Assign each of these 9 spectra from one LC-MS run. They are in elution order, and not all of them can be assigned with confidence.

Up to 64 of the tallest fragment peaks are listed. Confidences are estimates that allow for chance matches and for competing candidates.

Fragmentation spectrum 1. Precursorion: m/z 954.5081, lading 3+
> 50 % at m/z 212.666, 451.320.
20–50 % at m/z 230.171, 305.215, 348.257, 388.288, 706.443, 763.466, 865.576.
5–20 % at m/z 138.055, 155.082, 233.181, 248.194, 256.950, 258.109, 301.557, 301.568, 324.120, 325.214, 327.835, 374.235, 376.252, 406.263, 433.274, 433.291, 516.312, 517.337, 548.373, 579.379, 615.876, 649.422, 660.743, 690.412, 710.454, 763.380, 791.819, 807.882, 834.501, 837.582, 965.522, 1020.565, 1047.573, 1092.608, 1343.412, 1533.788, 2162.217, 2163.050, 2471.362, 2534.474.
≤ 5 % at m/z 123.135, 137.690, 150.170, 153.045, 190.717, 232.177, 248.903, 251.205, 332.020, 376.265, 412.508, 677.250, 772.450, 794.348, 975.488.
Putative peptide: [TMTpro]-AGK[TMTpro]PAQS[Phospho]PSQEAGEAGGPTK[TMTpro] as its M+1 isotope (85%); else [TMTpro]-AGK[TMTpro]PAQS[Phospho]PSQ[Deamidated]EAGEAGGPTK[TMTpro] (15%)
A deamidated peptide is hard to tell from a heavier isotope of the unmodified one.
Protein: Tyrosine-protein kinase ABL1 (Abl1, P00520)
Protein's organism: Mus musculus
Identified fragments, assuming the first:
int EAG	258.109
tag ion	305.215
y_3++	325.214
a_1+	348.257
b_1+	376.252
b_2+	433.274
b_3++	433.291
y_1+	451.320
b_5++	517.337
b_7-H3PO4++	615.876
y_3+	649.422
y_4+	706.443
y_5+	763.466
y_6+	834.501
a_3+	837.582
b_3+	865.576
y_8+	1020.565

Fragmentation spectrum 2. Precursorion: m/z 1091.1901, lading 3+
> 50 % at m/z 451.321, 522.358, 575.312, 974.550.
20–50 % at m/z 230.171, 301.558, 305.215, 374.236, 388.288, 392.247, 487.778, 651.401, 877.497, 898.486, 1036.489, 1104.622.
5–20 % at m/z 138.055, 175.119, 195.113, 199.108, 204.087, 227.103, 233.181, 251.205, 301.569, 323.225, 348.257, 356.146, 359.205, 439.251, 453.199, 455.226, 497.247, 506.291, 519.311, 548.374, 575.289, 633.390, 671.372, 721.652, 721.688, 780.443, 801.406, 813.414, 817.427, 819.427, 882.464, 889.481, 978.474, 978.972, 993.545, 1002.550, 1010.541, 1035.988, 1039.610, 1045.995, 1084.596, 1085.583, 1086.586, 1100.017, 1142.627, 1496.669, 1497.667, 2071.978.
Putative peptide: [TMTpro]-SNS[Phospho]PENRVPTQQSEDDQPPEEAK[TMTpro] as its M+1 isotope (95%)
Protein: 480-kDa ankyrinG (Ank3, W6PPR4)
Protein's organism: Mus musculus
Identified fragments:
int PP	195.113
int PT	199.108
int PE	227.103
tag ion	305.215
int PEE	356.146
b_1+	392.247
y_5++	439.251
y_1+	451.321
int PPEE	453.199
int PTQQ	455.226
y_6++	487.778
int PENR	497.247
b_2+	506.291
y_2+	522.358
b_3-H3PO4+	575.312
y_3-H2O+	633.390
y_3+	651.401
y_4+	780.443
b_5-H3PO4+	801.406
y_5+	877.497
y_6+	974.550
b_15-H3PO4++	978.474
b_15-H3PO4++ M+1	978.972
b_16-H3PO4++	1035.988
b_16-H3PO4++ M+1	1036.489
y_7-H2O+	1084.596
y_7-NH3+	1085.583
y_7-NH3+ M+1	1086.586
b_17-H3PO4++	1100.017

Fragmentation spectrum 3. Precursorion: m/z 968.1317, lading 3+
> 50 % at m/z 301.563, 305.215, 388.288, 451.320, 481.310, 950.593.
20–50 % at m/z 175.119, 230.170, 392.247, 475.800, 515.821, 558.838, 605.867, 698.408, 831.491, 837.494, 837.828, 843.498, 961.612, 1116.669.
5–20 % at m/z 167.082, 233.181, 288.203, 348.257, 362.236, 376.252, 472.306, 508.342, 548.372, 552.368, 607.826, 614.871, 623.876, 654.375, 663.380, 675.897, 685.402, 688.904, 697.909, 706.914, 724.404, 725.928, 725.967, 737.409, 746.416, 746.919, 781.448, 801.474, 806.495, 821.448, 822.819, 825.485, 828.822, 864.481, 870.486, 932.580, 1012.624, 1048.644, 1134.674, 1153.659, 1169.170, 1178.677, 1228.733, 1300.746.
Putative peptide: [TMTpro]-SGK[TMTpro]S[Phospho]PS[Phospho]PS[Phospho]PTS[Phospho]PGSLRK[TMTpro] (65%); else [TMTpro]-SGK[TMTpro]S[Phospho]PS[Phospho]PS[Phospho]PT[Phospho]SPGSLRK[TMTpro] (10%)
The doubt is over which residue is modified.
Identified fragments, assuming the first:
tag ion	305.215
b_1+	392.247
y_1+	451.320
y_6-H2O++	472.306
b_4-H3PO4++	475.800
y_6++	481.310
y_7-H3PO4++	515.821
b_6-H3PO4++	607.826
y_9-H3PO4++	614.871
b_4-H3PO4+	950.593
y_6+	961.612
y_9-H3PO4+	1228.733

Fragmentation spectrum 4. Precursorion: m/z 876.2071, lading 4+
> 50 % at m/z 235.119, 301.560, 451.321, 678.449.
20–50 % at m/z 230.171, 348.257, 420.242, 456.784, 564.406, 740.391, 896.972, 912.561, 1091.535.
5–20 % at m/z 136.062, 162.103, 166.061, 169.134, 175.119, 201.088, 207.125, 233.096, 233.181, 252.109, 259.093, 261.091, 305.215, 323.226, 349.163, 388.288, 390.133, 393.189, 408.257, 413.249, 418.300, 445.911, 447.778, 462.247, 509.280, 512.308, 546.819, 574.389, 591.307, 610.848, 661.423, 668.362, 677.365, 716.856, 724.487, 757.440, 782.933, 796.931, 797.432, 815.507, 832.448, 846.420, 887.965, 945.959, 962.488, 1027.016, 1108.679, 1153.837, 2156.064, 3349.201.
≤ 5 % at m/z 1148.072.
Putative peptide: [TMTpro]-DGNK[TMTpro]S[Phospho]QDSGIAEMEELPVPHNIK[TMTpro] as its M+1 isotope (99%)
Protein: Phytanoyl-CoA hydroxylase-interacting protein-like (Phyhipl, Q8BGT8)
Protein's organism: Mus musculus
Identified fragments:
int AE	201.088
int PH-CO	207.125
int EM-CO	233.096
int PH	235.119
int HN	252.109
int EE	259.093
int EM	261.091
tag ion	305.215
int PHN	349.163
int EME	390.133
y_4++	408.257
b_1+	420.242
y_1+	451.321
y_5++	456.784
int PHNI	462.247
b_4++	512.308
b_5-H3PO4++	546.819
y_2+	564.406
b_3+	591.307
b_6-H3PO4++	610.848
y_3-NH3+	661.423
b_7-H3PO4++	668.362
y_3+	678.449
b_9-H3PO4++	740.391
b_10-H3PO4++	796.931
y_11-NH3++	797.432
y_4+	815.507
b_11-H3PO4++	832.448
b_12-H3PO4++	896.972
y_5+	912.561
b_12++	945.959
b_13-H3PO4++	962.488
b_14-H3PO4++	1027.016
b_15-H3PO4++	1091.535
y_7+	1108.679
b_16-H3PO4++	1148.072

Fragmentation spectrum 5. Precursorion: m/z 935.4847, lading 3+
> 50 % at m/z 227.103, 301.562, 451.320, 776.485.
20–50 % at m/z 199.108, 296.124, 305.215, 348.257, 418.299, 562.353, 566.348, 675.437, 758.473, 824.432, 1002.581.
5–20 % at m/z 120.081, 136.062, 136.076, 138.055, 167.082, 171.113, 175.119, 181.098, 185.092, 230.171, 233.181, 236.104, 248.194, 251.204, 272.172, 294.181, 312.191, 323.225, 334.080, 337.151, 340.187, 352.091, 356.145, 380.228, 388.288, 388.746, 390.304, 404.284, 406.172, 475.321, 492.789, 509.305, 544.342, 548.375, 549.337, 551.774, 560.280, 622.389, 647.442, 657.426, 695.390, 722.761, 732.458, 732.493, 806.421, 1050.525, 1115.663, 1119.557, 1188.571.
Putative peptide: [TMTpro]-LGSLTPEIVSTPSS[Phospho]PEEEDK[TMTpro] as its M+1 isotope (65%); else [TMTpro]-LGSLTPEIVST[Phospho]PSSPEEEDK[TMTpro] as its M+1 isotope (20%); else [TMTpro]-LGSLTPEIVS[Phospho]TPSSPEEEDK[TMTpro] as its M+1 isotope (5%); else [TMTpro]-LGSLTPEIVSTPS[Phospho]SPEEEDK[TMTpro] as its M+1 isotope (5%)
The doubt is over which residue is modified.
Protein: UBX domain-containing protein 2B (Ubxn2b, Q0KL01)
Protein's organism: Mus musculus
Identified fragments, assuming the first:
int PS-H2O	167.082
int TP-CO	171.113
int TP-H2O	181.098
int PS	185.092
int TP	199.108
int PE	227.103
int LTP-H2O	294.181
tag ion	305.215
int LTP	312.191
int PSS[Phospho]-H2O	334.080
int PEI	340.187
int PSS[Phospho]	352.091
int PEE	356.145
a_1+	390.304
b_1+	418.299
y_1+	451.320
b_2+	475.321
b_3-H2O+	544.342
y_7-H3PO4++	560.280
b_3+	562.353
y_2+	566.348
a_4+	647.442
b_4-H2O+	657.426
b_4+	675.437
y_3+	695.390
b_5-H2O+	758.473
b_5+	776.485
y_4-H2O+	806.421
y_4+	824.432
b_7+	1002.581
y_6+	1050.525
b_8+	1115.663
y_7-H3PO4+	1119.557

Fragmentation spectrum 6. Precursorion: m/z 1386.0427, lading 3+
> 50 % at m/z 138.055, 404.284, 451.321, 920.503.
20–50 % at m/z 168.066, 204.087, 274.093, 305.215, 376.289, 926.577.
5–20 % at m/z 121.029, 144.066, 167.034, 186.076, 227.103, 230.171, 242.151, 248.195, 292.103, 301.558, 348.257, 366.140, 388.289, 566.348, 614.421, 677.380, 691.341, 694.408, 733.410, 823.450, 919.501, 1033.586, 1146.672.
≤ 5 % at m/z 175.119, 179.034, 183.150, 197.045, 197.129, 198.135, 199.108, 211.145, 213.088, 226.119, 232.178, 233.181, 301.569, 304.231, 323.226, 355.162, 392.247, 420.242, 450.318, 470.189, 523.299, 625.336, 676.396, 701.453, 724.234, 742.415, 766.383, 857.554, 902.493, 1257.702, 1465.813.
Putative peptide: [+304.2071]-VPLSRS[+79.9663]PQAQDTLGSLAGGQTGC[+58.0055]TIQLLPEQDK[+304.2071] as its M+1 isotope (85%)
Protein: Microtubule-associated protein 1A (Map1a, Q9QYR6)
Protein's organism: Mus musculus
Identified fragments:
int PL-CO	183.150
int PE-CO	199.108
int PL	211.145
int PQ	226.119
int PE	227.103
int IQ	242.151
tag ion	305.215
int PEQ	355.162
a_1+	376.289
b_1+	404.284
y_1+	451.321
int PEQD	470.189
y_2+	566.348
b_3+	614.421
b_8++	625.336
y_3-H2O+	676.396
y_3-NH3+	677.380
y_3+	694.408
b_4+	701.453
b_11-H3PO4++	733.410
y_4+	823.450
b_5+	857.554
y_5-H2O+	902.493
y_5+	920.503
b_6-H3PO4+	926.577
y_6+	1033.586
y_7+	1146.672
y_8-NH3+	1257.702
b_11-H3PO4+	1465.813

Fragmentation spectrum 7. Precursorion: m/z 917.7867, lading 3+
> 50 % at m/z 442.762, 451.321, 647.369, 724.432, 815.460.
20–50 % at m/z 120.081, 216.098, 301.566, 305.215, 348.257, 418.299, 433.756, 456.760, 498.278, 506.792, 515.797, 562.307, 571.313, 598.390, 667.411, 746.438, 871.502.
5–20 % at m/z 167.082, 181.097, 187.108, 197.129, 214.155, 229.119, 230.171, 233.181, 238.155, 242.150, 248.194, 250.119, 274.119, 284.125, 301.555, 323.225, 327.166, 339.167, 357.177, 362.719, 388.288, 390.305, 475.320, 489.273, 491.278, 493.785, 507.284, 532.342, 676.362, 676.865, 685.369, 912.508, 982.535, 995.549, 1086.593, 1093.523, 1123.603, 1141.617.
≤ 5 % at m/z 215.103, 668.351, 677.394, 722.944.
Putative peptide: [TMTpro]-LGGDVS[Phospho]PTQIDVSQFGS[Phospho]FK[TMTpro] as its M+1 isotope (98%)
Protein: Microtubule-associated protein 1B (Map1b, P14873)
Protein's organism: Mus musculus
Identified fragments:
Imm-F	120.081
int VS	187.108
int QI-CO	214.155
int DV	215.103
int SQ	216.098
int ID	229.119
int QI	242.150
tag ion	305.215
int PTQ	327.166
int QID	357.177
y_4-H3PO4++	362.719
a_1+	390.305
b_1+	418.299
y_1+	451.321
b_2+	475.320
b_3+	532.342
y_2+	598.390
b_4+	647.369
y_3-H3PO4+	667.411
y_4-H3PO4+	724.432
b_5+	746.438
b_6-H3PO4+	815.460
y_5-H3PO4+	871.502
b_7-H3PO4+	912.508
y_7-H3PO4+	1086.593
b_8-H2O+	1093.523
b_9-H3PO4+	1141.617

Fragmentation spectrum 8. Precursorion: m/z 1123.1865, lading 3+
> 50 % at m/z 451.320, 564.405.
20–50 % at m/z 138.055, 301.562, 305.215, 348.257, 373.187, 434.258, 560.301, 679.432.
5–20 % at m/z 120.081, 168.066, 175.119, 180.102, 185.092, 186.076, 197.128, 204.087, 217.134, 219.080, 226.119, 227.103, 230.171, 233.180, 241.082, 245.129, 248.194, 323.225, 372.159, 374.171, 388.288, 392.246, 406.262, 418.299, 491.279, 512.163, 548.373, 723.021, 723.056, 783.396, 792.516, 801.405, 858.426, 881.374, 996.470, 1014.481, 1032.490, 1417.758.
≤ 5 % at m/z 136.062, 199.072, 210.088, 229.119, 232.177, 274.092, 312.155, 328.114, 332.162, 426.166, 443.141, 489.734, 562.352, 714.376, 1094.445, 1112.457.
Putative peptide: [TMTpro]-EGS[Phospho]PGSGSS[Phospho]PFQLM[Oxidation]ASSEEDIIDLK[TMTpro] as its M+2 isotope (30%); else [TMTpro]-EGS[Phospho]PGSGSSPFQLM[Oxidation]AS[Phospho]SEEDIIDLK[TMTpro] as its M+2 isotope (25%); else [TMTpro]-EGS[Phospho]PGSGSSPFQLM[Oxidation]ASS[Phospho]EEDIIDLK[TMTpro] as its M+2 isotope (20%); else [TMTpro]-EGS[Phospho]PGSGS[Phospho]SPFQLM[Oxidation]ASSEEDIIDLK[TMTpro] as its M+2 isotope (10%)
The doubt is over which residue is modified.
Protein: GTPase-activating Rap/Ran-GAP domain-like protein 3 (Garnl3, Q3V0G7)
Protein's organism: Mus musculus
Identified fragments, assuming the first:
Imm-F	120.081
int PF-CO	217.134
int M[Oxidation]A	219.080
int DI	229.119
int PF	245.129
tag ion	305.215
int LM[Oxidation]A	332.162
int PFQ	373.187
a_1+	406.262
b_1+	434.258
y_1+	451.320
b_2+	491.279
b_3-H3PO4+	560.301
y_2+	564.405
y_3+	679.432
b_5-H3PO4+	714.376
y_4+	792.516
b_6-H3PO4+	801.405
b_7-H3PO4+	858.426
b_6-H2O+	881.374
b_9-H3PO4+	1112.457

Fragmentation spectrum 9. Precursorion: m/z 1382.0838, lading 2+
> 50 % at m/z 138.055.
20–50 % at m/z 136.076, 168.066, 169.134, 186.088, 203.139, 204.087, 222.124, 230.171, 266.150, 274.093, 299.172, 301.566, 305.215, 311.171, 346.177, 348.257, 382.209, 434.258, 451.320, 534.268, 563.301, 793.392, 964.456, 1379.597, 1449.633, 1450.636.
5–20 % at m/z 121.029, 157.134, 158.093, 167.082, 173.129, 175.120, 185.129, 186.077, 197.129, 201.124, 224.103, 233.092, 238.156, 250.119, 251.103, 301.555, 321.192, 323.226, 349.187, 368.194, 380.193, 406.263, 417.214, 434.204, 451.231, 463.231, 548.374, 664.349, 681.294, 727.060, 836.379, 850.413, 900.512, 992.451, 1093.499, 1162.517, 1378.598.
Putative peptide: [TMTpro]-EETEGNES[Phospho]SEATS[Phospho]PVNAIYSLA as its M+1 isotope (35%); else [TMTpro]-EETEGNESS[Phospho]EATS[Phospho]PVNAIYSLA as its M+1 isotope (25%); else [TMTpro]-EETEGNES[Phospho]SEATSPVNAIYS[Phospho]LA as its M+1 isotope (10%); else [TMTpro]-EETEGNESS[Phospho]EATSPVNAIYS[Phospho]LA as its M+1 isotope (5%)
The doubt is over which residue is modified.
Identified fragments, assuming the first:
Imm-Y	136.076
y_2-H2O+	185.129
y_2+	203.139
int NAI	299.172
tag ion	305.215
int PVN	311.171
int PVNA	382.209
a_1+	406.263
b_1+	434.258
b_2+	563.301
b_3+	664.349
b_4+	793.392
b_5+	850.413
b_6+	964.456
b_7+	1093.499
b_8-H3PO4+	1162.517
b_10-H3PO4+	1378.598
b_10-H3PO4+ M+1	1379.597
b_11-H3PO4+	1449.633
b_11-H3PO4+ M+1	1450.636

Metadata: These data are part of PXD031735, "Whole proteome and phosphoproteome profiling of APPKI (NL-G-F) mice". This sample is of Mus musculus origin. The sample: material: brain. Cleaved with trypsin. Measured on Q Exactive HF (HCD).